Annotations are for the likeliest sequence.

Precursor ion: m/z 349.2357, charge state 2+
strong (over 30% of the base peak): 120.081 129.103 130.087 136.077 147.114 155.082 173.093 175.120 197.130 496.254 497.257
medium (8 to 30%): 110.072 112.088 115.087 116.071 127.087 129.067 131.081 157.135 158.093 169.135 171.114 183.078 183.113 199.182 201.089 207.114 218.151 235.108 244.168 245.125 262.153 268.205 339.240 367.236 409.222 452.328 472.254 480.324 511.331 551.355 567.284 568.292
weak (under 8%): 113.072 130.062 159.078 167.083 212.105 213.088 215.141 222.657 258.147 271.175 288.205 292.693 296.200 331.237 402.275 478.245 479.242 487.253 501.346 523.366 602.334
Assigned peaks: 147.114 is y1 +K, 218.151 is y2 +A, 331.237 is y3 +L, 171.114 is b2 +GI, 367.236 is b4 +VP, 480.324 is b5 +L, 551.355 is b6 +A, 129.103 is y1-H2O, 130.087 is y1-NH3, 339.240 is a4, 452.328 is a5, 523.366 is a6
Leading candidate: GIVPLAK
ID confidence: fairly confident, 85%
Lower-ranked matches: other [doubtful, 15%]
Precursor error: +4.9 ppm
Explained intensity: 22%
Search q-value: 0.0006
Measured neutral mass: 696.457 Da

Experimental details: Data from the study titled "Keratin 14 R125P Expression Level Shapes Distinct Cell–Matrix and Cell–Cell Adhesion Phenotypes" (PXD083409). This sample is of Homo sapiens origin. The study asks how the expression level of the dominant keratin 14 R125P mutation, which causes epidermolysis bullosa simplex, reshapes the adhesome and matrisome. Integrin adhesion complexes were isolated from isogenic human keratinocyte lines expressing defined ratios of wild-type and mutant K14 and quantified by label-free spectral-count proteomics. Experimental condition: material: integrin adhesion complexes from keratinocytes; time: 72 h culture; extract: DTBP-crosslinked integrin adhesion complex isolation, in-gel trypsin digestion. The proteins had been digested by trypsin. Acquisition was done on Q Exactive HF.